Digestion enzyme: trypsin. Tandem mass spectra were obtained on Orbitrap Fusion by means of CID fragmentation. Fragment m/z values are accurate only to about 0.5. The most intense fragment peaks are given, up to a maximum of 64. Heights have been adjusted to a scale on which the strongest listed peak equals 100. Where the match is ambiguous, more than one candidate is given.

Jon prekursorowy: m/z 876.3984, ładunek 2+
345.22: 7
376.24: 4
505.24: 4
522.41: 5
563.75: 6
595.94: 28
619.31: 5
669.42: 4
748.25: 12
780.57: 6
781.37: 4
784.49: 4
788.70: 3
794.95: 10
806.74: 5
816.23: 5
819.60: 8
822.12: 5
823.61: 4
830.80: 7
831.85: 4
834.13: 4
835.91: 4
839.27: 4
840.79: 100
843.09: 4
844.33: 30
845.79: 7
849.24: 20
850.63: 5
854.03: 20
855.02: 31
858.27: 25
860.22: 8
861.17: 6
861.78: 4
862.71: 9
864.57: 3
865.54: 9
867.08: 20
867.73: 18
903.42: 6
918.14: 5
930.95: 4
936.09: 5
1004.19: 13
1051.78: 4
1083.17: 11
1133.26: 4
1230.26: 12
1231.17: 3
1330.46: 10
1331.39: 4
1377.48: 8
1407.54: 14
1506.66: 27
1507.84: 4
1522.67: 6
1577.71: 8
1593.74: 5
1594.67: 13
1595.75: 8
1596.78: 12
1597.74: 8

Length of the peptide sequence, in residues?
12 amino acid residues.

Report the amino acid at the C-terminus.
R, that is, arginine.

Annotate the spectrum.
m/z 1506.66: b10
m/z 849.24: b5
m/z 867.08: parent-H2O(2+)
m/z 1407.54: y11
m/z 1004.19: y8
m/z 1230.26: b8
m/z 748.25: b4
m/z 1083.17: b7
m/z 1577.71: b11
m/z 1377.48: b9
m/z 345.22: b1
m/z 903.42: y7
m/z 918.14: b6-H2O
m/z 936.09: b6
m/z 619.31: b3
m/z 816.23: y6
m/z 669.42: y5
m/z 1507.84: b10 isotope
m/z 1231.17: b8 isotope

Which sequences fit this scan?
1. (tmt)-DC(cam)NETSFFFEAR (prob. 0.99)